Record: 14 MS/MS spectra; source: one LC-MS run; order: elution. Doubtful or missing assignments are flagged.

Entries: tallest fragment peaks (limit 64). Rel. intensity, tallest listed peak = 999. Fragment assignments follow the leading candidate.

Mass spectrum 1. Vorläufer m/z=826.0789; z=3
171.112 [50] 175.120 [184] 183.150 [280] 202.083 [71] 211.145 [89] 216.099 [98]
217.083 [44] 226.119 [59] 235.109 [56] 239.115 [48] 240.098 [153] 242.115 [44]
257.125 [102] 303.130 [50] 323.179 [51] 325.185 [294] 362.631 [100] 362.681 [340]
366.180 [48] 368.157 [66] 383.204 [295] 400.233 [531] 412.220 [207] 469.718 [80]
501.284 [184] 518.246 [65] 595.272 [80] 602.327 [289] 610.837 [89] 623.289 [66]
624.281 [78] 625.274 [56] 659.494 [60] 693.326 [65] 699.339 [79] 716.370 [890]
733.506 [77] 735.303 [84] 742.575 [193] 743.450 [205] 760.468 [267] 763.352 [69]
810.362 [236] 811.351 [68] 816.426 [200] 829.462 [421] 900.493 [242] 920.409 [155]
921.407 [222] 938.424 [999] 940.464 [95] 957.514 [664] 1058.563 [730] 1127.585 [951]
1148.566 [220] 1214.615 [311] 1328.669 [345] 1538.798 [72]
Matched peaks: b8 at 938.424, y11 at 1127.585, y6 at 716.370, y10 at 1058.563, y9 at 957.514, y3 at 400.233, y7 at 829.462, y13 at 1328.669, y12 at 1214.615, y3-NH3 at 383.204, internal PLN at 325.185, y5 at 602.327, internal PL-CO at 183.150, y8 at 900.493, b7 at 810.362, b8-NH3 at 921.407, b10 at 1148.566, internal PLNS at 412.220, y1 at 175.120, y4 at 501.284, b8-H2O at 920.409, internal QQ at 257.125, internal SQ at 216.099, internal PL at 211.145, b8^2 at 469.718, b5 at 595.272, y6-NH3 at 699.339, y15 at 1538.798, internal NS at 202.083, b11-NH3^2 at 623.289, b9^2 at 518.246, internal QP at 226.119, internal SSQ at 303.130, internal SE at 217.083
Proposed sequence: KYSESSQQPLNSS[-18.0106]TGAINTTPQR
Confidence: 0.85
Molecular formula: C103H166N32O39
Theoretical neutral mass: 2475.1990 Da
Matched intensity: 79%
Backbone bonds with an ion: 16 of 22
Taxon: Dictyostelium discoideum

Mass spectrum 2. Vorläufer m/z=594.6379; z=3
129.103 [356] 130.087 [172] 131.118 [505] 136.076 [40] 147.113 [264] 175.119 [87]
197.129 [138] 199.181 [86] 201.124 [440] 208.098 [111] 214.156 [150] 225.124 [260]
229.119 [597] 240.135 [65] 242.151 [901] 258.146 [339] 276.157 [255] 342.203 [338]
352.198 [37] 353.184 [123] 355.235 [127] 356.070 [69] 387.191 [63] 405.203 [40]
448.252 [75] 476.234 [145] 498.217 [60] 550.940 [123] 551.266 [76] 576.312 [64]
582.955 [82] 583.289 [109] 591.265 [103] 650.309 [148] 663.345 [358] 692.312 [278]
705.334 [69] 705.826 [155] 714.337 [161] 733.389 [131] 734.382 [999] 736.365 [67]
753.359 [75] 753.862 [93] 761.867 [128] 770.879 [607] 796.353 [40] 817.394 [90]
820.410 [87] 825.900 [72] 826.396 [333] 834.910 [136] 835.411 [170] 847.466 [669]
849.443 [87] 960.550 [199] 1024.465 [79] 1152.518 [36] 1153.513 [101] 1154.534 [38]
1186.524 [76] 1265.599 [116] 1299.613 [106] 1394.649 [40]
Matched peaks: b2 at 242.151, y13^2 at 770.879, y1-H2O at 129.103, y2-H2O at 258.146, y14-NH3^2 at 826.396, y6 at 692.312, y1 at 147.113, b2-NH3 at 225.124, y2 at 276.157, y1-NH3 at 130.087, y14^2 iso1 at 835.411, y12^2 at 714.337, y12-NH3^2 at 705.826, a2 at 214.156, y11^2 at 650.309, y4 at 476.234, y14^2 at 834.910, b6 at 733.389, b3 at 355.235, y11 at 1299.613, y5 at 591.265, y7 at 820.410, y10 at 1186.524, y14-H2O^2 at 825.900, y12-H2O^2 at 705.334, y3-H2O at 387.191, y3 at 405.203
Proposed sequence: LQLQLDQTKTDAEEK and a sodium ion in place of a proton (+21.982 Da), position not fixed by the fragments
Confidence: 0.90
Taxon: Dictyostelium discoideum

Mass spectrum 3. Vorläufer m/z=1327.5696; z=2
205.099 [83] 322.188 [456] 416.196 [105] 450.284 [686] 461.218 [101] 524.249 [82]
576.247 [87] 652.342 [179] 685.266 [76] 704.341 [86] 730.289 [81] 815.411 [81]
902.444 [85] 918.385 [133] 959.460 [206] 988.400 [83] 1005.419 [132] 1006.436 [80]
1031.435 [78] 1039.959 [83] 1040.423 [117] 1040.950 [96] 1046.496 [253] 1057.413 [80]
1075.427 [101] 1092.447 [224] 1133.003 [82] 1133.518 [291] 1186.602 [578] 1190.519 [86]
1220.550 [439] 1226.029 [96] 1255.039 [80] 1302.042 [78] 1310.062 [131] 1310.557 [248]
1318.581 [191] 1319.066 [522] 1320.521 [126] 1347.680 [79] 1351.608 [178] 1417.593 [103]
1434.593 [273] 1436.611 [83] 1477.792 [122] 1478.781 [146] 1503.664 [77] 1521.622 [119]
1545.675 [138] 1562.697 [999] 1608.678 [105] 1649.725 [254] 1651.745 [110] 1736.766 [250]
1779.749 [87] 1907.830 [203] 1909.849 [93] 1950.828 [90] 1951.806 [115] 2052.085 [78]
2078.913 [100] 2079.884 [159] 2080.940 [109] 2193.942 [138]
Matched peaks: y14 at 1562.697, y3 at 450.284, prec-NH3^2 at 1319.066, y11 at 1220.550, y10 at 1133.518, b15 at 1434.593, y15 at 1649.725, y9 at 1046.496, y16 at 1736.766, b12 at 1092.447, y8 at 959.460, y18 at 1907.830, prec-H2O^2 at 1318.581, y5 at 652.342, y12 at 1351.608, y21 at 2193.942, y14-NH3 at 1545.675, b10 at 918.385, b11 at 1005.419, b16 at 1521.622, b17 at 1608.678, b12-NH3 at 1075.427, b5 at 461.218, y20 at 2078.913, b6 at 576.247, y7 at 902.444, b11-NH3 at 988.400, y20^2 at 1039.959, b2 at 205.099, y22^2 at 1133.003, y6 at 815.411, b8-NH3 at 730.289, y20-NH3^2 at 1031.435
Proposed sequence: FGANAN[+0.9840]GNGNSSPNMSSSGSYSDFRK
Confidence: 0.95
Molecular formula: C108H160N34O43S
Theoretical neutral mass: 2653.1099 Da
Matched intensity: 63%
Backbone bonds with an ion: 17 of 25
Taxon: Dictyostelium discoideum

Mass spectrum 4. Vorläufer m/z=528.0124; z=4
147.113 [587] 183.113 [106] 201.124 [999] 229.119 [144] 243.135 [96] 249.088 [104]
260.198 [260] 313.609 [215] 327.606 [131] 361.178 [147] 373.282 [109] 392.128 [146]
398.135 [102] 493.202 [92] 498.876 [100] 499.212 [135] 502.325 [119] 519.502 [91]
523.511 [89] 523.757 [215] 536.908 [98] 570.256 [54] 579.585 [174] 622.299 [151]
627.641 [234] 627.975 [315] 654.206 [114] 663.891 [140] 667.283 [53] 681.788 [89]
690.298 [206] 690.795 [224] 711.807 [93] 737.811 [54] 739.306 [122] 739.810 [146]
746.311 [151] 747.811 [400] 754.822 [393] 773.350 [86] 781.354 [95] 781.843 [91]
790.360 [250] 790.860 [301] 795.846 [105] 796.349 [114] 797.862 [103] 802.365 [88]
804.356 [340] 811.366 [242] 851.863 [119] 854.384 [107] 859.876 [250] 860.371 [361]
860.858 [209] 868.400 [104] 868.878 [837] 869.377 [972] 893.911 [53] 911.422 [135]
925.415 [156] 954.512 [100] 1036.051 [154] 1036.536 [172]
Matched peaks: nothing assigned
Proposed sequence: unidentified

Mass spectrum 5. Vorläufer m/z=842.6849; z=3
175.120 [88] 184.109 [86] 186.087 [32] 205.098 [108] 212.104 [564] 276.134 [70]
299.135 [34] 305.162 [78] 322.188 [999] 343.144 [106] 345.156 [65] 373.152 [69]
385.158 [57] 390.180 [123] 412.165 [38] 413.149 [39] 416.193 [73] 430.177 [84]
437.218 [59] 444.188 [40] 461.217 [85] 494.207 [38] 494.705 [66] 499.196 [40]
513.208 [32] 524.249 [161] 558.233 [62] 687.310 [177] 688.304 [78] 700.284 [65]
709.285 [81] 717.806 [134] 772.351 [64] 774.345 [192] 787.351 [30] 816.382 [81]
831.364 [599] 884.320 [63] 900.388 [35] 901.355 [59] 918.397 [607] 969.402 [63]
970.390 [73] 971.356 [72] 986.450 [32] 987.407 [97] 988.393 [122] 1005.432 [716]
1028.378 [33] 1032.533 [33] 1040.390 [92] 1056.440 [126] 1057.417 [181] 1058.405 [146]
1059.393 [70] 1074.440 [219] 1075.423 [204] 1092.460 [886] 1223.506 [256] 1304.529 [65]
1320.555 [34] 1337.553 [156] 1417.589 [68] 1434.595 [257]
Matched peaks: y2 at 322.188, y10 at 1092.460, y9 at 1005.432, y8 at 918.397, y7 at 831.364, internal PN at 212.104, b15 at 1434.595, y11 at 1223.506, b12-H2O at 1074.440, b12-NH3 at 1075.423, y6 at 774.345, y5 at 687.310, y4 at 524.249, y12 at 1337.553, y13^2 at 717.806, b4 at 390.180, b11-NH3 at 988.393, b2 at 205.098, internal PNM at 343.144, b11-H2O at 987.407, y1 at 175.120, internal PN-CO at 184.109, b5 at 461.217, internal SPNM at 430.177, y13-NH3^2 at 709.285, y2-NH3 at 305.162, y7^2 at 416.193, b3 at 276.134, b4-NH3 at 373.152, y13-NH3 at 1417.589, y9-NH3^2 at 494.705, b6-NH3 at 558.233, b10-NH3 at 901.355, y3 at 437.218, b5-NH3 at 444.188, y9-H2O^2 at 494.207, y8-H2O at 900.388, internal SPN at 299.135, internal AN at 186.087
Proposed sequence: FGANANGN[+0.9840]GNSSPNMSSSGSYSDFR
Confidence: 0.45
Other candidates: FGANAN[+0.9840]GNGNSSPNMSSSGSYSDFR (confidence 0.40); FGANANGNGN[+0.9840]SSPNMSSSGSYSDFR (confidence 0.05)
Taxon: Dictyostelium discoideum

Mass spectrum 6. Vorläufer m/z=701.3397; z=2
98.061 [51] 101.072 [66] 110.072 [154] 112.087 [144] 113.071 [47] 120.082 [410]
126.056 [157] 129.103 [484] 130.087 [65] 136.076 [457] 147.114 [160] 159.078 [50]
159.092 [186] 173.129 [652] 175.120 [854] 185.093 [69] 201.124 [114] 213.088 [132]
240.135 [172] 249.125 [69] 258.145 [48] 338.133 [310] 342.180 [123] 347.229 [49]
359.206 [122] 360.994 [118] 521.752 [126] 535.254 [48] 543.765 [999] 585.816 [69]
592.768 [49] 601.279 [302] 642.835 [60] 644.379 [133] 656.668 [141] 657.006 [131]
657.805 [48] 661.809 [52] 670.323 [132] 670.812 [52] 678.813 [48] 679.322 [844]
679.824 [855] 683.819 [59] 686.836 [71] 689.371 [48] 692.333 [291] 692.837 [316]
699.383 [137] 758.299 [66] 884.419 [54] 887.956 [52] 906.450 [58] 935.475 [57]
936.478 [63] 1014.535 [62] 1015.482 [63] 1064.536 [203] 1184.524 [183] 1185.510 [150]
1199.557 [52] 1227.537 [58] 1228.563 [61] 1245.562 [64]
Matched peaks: y1 at 175.120, a2 at 173.129, F immonium at 120.082, prec-H2O^2 iso1 at 692.837, b3 at 338.133, y11^2 at 601.279, prec-H2O^2 at 692.333, y10 at 1064.536, y11-NH3 at 1184.524, R-NH3 immonium at 112.087, y6 at 644.379, y3-NH3 at 342.180, y3 at 359.206, b2 at 201.124, b7 at 758.299, b12 at 1227.537, a12 at 1199.557, y11-NH3^2 at 592.768
Proposed sequence: TVDSGFELATPSR with a sodium ion in place of a proton (+21.982 Da) (unlocalised)
Confidence: 0.35

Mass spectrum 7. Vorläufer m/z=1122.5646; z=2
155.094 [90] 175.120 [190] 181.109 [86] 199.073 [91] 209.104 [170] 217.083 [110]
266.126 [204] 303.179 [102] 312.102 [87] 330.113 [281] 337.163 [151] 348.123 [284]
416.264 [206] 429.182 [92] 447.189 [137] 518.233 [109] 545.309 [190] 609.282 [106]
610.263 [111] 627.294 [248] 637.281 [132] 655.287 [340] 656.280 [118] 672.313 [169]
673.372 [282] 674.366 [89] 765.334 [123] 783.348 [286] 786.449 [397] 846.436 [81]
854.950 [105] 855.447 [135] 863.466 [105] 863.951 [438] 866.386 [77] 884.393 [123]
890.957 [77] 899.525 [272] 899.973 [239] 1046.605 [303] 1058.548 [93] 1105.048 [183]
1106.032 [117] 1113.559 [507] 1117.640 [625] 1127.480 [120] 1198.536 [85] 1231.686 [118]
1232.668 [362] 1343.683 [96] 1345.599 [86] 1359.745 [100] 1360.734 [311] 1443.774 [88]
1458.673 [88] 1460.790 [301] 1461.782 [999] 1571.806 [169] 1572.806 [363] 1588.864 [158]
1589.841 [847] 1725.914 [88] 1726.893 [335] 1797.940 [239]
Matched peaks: y12 at 1461.782, y13 at 1589.841, y9 at 1117.640, prec-H2O^2 at 1113.559, y14^2 at 863.951, y6 at 786.449, y13-NH3 at 1572.806, y10 at 1232.668, b6 at 655.287, y14 at 1726.893, y11 at 1360.734, y8 at 1046.605, b7 at 783.348, b3 at 348.123, y5 at 673.372, b3-H2O at 330.113, y7 at 899.525, a6 at 627.294, y15 at 1797.940, y3 at 416.264, internal HQ at 266.126, y4 at 545.309, y1 at 175.120, internal AH at 209.104, y13-H2O at 1571.806, internal AHQ at 337.163, b4 at 447.189, y14-NH3^2 at 855.447, b6-H2O at 637.281, b7-H2O at 765.334, b8 at 884.393, b10 at 1127.480, b2 at 217.083, b5 at 518.233, y14-H2O^2 at 854.950, y2 at 303.179, y11-NH3 at 1343.683, b4-H2O at 429.182, b2-H2O at 199.073, y12-H2O at 1443.774, b13 at 1458.673, b12 at 1345.599, internal AH-CO at 181.109, b11 at 1198.536, b8-H2O at 866.386, y15-NH3^2 at 890.957
Proposed sequence: ESMVAHQTQN[+0.9840]AFLLQEIQR
Confidence: 0.98
Molecular formula: C96H154N28O32S
Theoretical neutral mass: 2243.1005 Da
Matched intensity: 82%
Backbone bonds with an ion: 17 of 18
Taxon: Dictyostelium discoideum

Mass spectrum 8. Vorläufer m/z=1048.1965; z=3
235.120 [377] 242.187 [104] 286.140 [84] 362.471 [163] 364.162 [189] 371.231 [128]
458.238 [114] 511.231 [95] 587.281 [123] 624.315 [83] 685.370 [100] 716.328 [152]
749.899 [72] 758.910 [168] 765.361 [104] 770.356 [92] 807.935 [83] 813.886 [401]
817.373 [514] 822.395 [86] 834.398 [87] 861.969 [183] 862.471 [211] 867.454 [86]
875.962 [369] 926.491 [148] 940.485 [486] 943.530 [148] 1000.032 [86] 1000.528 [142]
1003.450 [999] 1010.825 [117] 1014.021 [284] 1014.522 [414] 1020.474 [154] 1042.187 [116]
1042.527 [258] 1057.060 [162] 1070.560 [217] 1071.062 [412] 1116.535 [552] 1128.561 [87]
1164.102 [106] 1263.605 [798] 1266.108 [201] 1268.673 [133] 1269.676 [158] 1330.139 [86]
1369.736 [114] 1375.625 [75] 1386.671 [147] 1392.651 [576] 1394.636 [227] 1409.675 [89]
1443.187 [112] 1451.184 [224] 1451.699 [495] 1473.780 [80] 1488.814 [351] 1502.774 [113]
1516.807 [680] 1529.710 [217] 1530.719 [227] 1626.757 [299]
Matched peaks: y8 at 1003.450, y10 at 1263.605, b13 at 1516.807, y11 at 1392.651, y9 at 1116.535, y7 at 817.373, y24^2 iso1 at 1451.699, b16^2 at 940.485, b17^2 iso1 at 1014.522, b18^2 iso1 at 1071.062, y13^2 at 813.886, internal PH at 235.120, b15^2 at 875.962, a13 at 1488.814, y13 at 1626.757, b17^2 at 1014.021, prec-NH3^3 at 1042.527, y12 iso1 at 1530.719, y24^2 at 1451.184, b18^2 at 1070.560, y12 at 1529.710, internal PHE at 364.162, b13^2 at 758.910, y6 at 716.328, b8-NH3 at 926.491, b8 at 943.530, y23^2 at 1386.671, b3 at 371.231, y5 at 587.281, prec-H2O^3 at 1042.187, y4 at 458.238, b12 at 1369.736, b2 at 242.187, y12^2 at 765.361, b12^2 at 685.370, internal FPHE at 511.231, y22^2 at 1330.139, b15-NH3^2 at 867.454, internal PHEFL at 624.315, y11-NH3 at 1375.625, b13-H2O^2 at 749.899
Proposed sequence: IKELESSRPVETFPHEFLWTEEVN[-17.0265]SR
Confidence: 0.70

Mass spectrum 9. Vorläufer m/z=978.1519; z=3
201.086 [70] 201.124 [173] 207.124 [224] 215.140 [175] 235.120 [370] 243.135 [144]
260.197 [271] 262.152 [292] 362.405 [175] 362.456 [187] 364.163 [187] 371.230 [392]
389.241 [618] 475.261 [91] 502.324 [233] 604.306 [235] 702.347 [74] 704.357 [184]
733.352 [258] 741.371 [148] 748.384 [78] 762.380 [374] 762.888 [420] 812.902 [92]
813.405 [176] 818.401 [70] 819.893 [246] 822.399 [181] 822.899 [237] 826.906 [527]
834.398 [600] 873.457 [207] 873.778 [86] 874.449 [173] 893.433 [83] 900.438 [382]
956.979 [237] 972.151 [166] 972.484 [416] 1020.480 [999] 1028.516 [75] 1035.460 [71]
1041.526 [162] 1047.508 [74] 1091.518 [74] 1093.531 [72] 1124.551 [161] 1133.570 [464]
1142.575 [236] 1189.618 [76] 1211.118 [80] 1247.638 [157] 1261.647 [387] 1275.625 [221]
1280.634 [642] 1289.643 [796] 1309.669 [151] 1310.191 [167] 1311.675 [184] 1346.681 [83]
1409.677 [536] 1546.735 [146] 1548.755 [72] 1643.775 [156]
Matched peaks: y8 at 1020.480, b11 at 1289.643, y10 at 1280.634, y7 at 834.398, y11 at 1409.677, b14^2 at 826.906, y9 at 1133.570, b13^2 iso1 at 762.888, prec-H2O^3 iso1 at 972.484, a11 at 1261.647, b15^2 at 900.438, b13^2 at 762.380, internal PH at 235.120, y2 at 262.152, y6 at 733.352, b16^2 at 956.979, y13^2 iso1 at 822.899, b10 at 1142.575, y5 at 604.306, internal PH-CO at 207.124, internal PHE at 364.163, y13^2 at 822.399, a2 at 215.140, prec-H2O^3 at 972.151, b9 at 1041.526, y12 at 1546.735, b2 at 243.135, y4 at 475.261, b6 at 702.347
Proposed sequence: ELESSRPVE[+14.0157]TFPHEFLWTEEVNSR
Confidence: 0.70
Other candidates: ELE[+14.0157]SSRPVETFPHEFLWTEEVNSR (confidence 0.15)
The site of the modification is ambiguous.

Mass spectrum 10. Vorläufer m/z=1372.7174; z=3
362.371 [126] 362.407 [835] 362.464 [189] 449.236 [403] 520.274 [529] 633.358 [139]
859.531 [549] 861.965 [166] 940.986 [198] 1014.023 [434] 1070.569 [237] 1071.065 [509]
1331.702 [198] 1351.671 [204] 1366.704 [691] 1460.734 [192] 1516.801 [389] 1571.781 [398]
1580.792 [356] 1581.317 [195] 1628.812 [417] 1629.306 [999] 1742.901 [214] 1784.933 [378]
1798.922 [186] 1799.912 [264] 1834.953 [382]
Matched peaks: b27^2 iso1 at 1629.306, prec-NH3^3 at 1366.704, y8 at 859.531, y5 at 520.274, b18^2 iso1 at 1071.065, b17^2 at 1014.023, b27^2 at 1628.812, y4 at 449.236, b13 at 1516.801, b18^2 at 1070.569, y30-H2O^2 at 1742.901, y12 at 1331.702, y6 at 633.358
Proposed sequence: IKELESSRPVETFPHEFLWTEEVNSRDLLIASQSK selected as M+1
Confidence: 0.50
Other candidates: IKELESSRPVETFPHEFLWTEEVN[+0.9840]SRDLLIASQSK (confidence 0.05)
A deamidated peptide is hard to tell from a heavier isotope of the unmodified one.

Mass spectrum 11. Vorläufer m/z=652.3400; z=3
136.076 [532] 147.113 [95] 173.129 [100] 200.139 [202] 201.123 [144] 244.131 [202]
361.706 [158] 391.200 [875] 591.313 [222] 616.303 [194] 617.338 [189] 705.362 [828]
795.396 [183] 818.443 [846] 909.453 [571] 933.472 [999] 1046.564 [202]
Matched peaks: y8 at 933.472, y3 at 391.200, y7 at 818.443, y6 at 705.362, b8 at 909.453, Y immonium at 136.076, y5 at 591.313, y2 at 244.131, y9 at 1046.564, b7 at 795.396, internal SL at 201.123, internal SL-CO at 173.129, y1 at 147.113
Proposed sequence: VKEGYFANIDINSLFD[-18.0106]K
Confidence: 0.90
Molecular formula: C91H135N21O27
Theoretical neutral mass: 1953.9836 Da
Matched intensity: 89%
Backbone bonds with an ion: 9 of 16
Taxon: Dictyostelium discoideum

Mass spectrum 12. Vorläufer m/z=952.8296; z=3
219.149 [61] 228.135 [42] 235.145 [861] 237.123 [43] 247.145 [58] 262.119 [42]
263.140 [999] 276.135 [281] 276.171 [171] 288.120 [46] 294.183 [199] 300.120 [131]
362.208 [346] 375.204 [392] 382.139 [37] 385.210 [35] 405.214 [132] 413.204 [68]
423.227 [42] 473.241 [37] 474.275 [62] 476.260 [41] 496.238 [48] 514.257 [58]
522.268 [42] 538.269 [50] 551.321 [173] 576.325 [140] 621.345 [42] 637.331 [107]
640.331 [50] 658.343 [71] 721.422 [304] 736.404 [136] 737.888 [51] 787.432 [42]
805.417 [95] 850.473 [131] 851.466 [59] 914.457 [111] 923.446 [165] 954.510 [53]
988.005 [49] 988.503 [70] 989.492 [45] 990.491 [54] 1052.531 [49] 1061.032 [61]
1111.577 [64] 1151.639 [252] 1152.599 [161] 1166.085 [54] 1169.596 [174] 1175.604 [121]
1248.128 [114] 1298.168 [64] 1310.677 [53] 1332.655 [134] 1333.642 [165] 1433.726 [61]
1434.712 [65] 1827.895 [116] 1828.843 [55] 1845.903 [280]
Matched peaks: b2 at 263.140, a2 at 235.145, internal VFQ at 375.204, b3 at 362.208, y6 at 721.422, internal FQ at 276.135, y15 at 1845.903, y2 at 294.183, y9 at 1169.596, y4 at 551.321, y2-H2O at 276.171, y15^2 at 923.446, b6 at 736.404, y10 at 1332.655, y3-H2O at 405.214, y7 at 850.473, internal PSD at 300.120, y15-H2O at 1827.895, y20^2 at 1248.128, y15-H2O^2 at 914.457, b5 at 637.331, internal PSDL at 413.204, internal VFQV at 474.275, y17^2 at 1061.032, internal VF-CO at 219.149, internal VF at 247.145, y15-NH3 at 1828.843, y19-NH3^2 at 1166.085, b11 at 1310.677, internal YVFQ at 538.269, y17-NH3^2 at 1052.531, internal TEG at 288.120, internal QV at 228.135, y3 at 423.227, y8^2 at 476.260, internal YW[+31.9898] at 382.139
Proposed sequence: VYVFQVFKPSDLTYW[+31.9898]TEGLKEFK
Confidence: 0.90
Molecular formula: C138H198N28O38
Theoretical neutral mass: 2855.4422 Da
Matched intensity: 75%
Backbone bonds with an ion: 14 of 22
Taxon: Dictyostelium discoideum

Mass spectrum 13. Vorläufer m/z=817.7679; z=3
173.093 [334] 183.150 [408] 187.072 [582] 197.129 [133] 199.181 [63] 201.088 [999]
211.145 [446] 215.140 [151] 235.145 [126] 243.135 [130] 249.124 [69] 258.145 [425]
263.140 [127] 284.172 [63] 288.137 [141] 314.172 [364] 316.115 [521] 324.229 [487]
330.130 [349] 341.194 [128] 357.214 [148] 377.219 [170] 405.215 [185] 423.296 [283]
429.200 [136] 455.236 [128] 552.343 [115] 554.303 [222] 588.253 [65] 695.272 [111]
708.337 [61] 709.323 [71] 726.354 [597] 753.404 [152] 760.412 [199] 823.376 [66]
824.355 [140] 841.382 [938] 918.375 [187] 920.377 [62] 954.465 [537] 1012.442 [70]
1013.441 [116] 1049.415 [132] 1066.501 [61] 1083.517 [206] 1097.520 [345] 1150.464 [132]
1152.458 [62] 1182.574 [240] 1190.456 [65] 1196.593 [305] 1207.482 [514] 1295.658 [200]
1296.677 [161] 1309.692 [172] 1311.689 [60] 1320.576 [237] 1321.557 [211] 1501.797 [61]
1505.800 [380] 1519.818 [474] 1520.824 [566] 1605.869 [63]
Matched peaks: y8 at 841.382, y7 at 726.354, b2 at 187.072, y14 iso1 at 1520.824, y9 at 954.465, b3 at 316.115, internal PIL at 324.229, y14 at 1519.818, internal TGV at 258.145, y10 at 1097.520, y11 at 1196.593, internal VPIL at 423.296, y5 at 554.303, y14^2 at 760.412, internal FTGV at 405.215, internal TGVV at 357.214, y8-NH3 at 824.355, b4 at 429.200, y3 at 341.194, y4 at 455.236, y7-NH3 at 709.323, y8-H2O at 823.376, y2 at 284.172, y7-H2O at 708.337, y14-H2O at 1501.797
Proposed sequence: GEELFTGVVPILVE[+14.0157]LDGDVNGHK
Confidence: 0.75

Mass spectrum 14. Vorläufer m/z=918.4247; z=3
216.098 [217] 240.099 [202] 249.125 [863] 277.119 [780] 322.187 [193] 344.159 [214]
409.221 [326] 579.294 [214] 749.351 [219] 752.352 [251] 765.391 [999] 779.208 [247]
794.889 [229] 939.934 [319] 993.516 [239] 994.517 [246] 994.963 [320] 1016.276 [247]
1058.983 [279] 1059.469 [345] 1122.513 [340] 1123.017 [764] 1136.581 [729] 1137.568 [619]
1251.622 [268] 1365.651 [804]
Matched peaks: y6 at 765.391, a2 at 249.125, y12 at 1365.651, b2 at 277.119, y19-NH3^2 at 1123.017, y10 at 1136.581, y19-H2O^2 at 1122.513, y3 at 409.221, y17-NH3^2 at 994.963, y18-NH3^2 at 1058.983, internal SQ at 216.098, internal SQQ at 344.159, y2 at 322.187
Proposed sequence: FESQQQQNNFHNN[+0.9840]GSNINLESFR
Confidence: 0.75
Other candidates: FESQQQQNNFHNNGSN[+0.9840]INLESFR (confidence 0.10)
The site of the modification is ambiguous.
Taxon: Dictyostelium discoideum

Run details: Organism(s): Dictyostelium discoideum. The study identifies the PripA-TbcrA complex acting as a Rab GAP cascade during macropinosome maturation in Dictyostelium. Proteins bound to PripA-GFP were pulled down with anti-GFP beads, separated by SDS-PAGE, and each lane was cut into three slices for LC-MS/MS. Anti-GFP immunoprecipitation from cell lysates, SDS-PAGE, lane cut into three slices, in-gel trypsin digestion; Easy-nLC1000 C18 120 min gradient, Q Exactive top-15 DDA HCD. The enzyme used for digestion was trypsin. Data were collected with HCD fragmentation on Q Exactive.